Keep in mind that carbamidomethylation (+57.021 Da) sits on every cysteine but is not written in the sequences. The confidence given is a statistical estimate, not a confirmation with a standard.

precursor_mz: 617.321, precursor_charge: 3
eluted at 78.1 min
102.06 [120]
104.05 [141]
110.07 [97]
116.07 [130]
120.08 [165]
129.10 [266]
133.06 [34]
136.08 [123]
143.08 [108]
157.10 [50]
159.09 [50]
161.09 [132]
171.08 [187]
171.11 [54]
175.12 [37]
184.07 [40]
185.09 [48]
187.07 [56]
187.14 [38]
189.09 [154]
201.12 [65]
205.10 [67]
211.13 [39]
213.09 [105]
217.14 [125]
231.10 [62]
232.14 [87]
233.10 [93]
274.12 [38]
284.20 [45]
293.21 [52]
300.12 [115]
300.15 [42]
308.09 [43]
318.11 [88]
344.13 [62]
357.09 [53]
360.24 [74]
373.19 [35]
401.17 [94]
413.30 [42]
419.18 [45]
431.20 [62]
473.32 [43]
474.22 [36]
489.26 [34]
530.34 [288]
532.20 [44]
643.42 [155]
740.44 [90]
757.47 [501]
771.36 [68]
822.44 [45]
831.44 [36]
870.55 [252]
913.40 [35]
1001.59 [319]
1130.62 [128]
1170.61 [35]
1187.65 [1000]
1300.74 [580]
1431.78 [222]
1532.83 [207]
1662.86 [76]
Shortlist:
1. STETMIGEMINLGLKGR, probability 0.99
Explained intensity: 74%; Source protein: Synemin (Synm, Q70IV5); Location: 723-739; Observed mass: 1848.941 Da; Order taken from the database: S1-T2
Ions assigned: y(1) +R 175.12 | y(2) +G 232.14 | y(3) +K 360.24 | y(4) +L 473.32 | y(5) +G 530.34 | y(6) +L 643.42 | y(7) +N 757.47 | y(8) +I 870.55 | y(9) +M 1001.59 | y(10) +E 1130.62 | y(11) +G 1187.65 | y(12) +I 1300.74 | y(13) +M 1431.78 | y(14) +T 1532.83 | y(15) 2+ +E 831.44 | b(2) +ST 189.09 | b(4) +ET 419.18 | y(7)-NH3 740.44 | y(15)-H2O 2+ 822.44 | b(2)-H2O 171.08 | b(3)-H2O 300.12 | b(4)-H2O 401.17 | b(5)-H2O 532.20 | a(2) 161.09 | int(IG) 171.11 | int(GE) 187.07 | int(TM-CO) 205.10 | int(TE-H2O) 213.09 | int(TE) 231.10 | int(TM) 233.10 | int(LGL) 284.20 | int(IGE) 300.15 | int(GEM) 318.11 | int(MIGE) 431.20 | imm(E) 102.06 | imm(M) 104.05

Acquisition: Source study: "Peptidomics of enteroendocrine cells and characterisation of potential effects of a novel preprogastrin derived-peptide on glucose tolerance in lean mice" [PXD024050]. Material from Mus musculus was analysed. FACS-sorted cells or tissue homogenised in 6 M guanidine HCl, 80% acetonitrile precipitation, HLB µElution SPE, reduction and alkylation; nano-flow LC-MS/MS on Q Exactive Plus, data-dependent acquisition, PEAKS identification. A protease was not used on the sample before the peptides were measured.